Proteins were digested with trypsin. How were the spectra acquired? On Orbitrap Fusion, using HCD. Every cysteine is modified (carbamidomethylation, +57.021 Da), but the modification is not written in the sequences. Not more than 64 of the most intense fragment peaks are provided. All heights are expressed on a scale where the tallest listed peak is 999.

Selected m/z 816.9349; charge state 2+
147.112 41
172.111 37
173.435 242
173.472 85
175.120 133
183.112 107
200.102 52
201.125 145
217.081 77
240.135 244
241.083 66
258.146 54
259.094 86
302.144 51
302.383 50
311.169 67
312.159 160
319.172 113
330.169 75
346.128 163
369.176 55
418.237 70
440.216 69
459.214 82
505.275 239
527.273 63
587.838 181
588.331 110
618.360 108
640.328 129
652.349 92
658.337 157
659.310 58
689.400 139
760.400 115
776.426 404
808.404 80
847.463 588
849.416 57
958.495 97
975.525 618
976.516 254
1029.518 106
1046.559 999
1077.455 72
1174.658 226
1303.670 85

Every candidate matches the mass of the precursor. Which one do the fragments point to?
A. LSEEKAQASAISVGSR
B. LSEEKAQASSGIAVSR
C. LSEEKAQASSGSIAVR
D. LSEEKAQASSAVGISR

Chosen: A (LSEEKAQASAISVGSR). How many b and y ions match? 18 for A, 14 for B, 14 for C and 14 for D.

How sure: 99%
Peak identities:
| m/z | ion |
|---|---|
| 175.12 | y1 |
| 319.17 | y3 |
| 418.24 | y4 |
| 505.28 | y5 |
| 618.36 | y6 |
| 689.40 | y7 |
| 776.43 | y8 |
| 847.46 | y9 |
| 975.53 | y10 |
| 1046.56 | y11 |
| 1174.66 | y12 |
| 587.84 | y12 2+ |
| 652.35 | y13 2+ |
| 760.40 | y15 2+ |
| 201.13 | b2 |
| 330.17 | b3 |
| 459.21 | b4 |
| 658.34 | b6 |
| 302.14 | y3-NH3 |
| 958.50 | y10-NH3 |
| 1029.52 | y11-NH3 |
| 183.11 | b2-H2O |
| 312.16 | b3-H2O |
| 640.33 | b6-H2O |
| 808.40 | precursor-NH3 2+ |
| 200.10 | int. AQ |
| 217.08 | int. SE |
| 240.14 | int. EK-H2O |
| 241.08 | int. EE-H2O |
| 258.15 | int. EK |
| 259.09 | int. EE |
| 346.13 | int. SEE |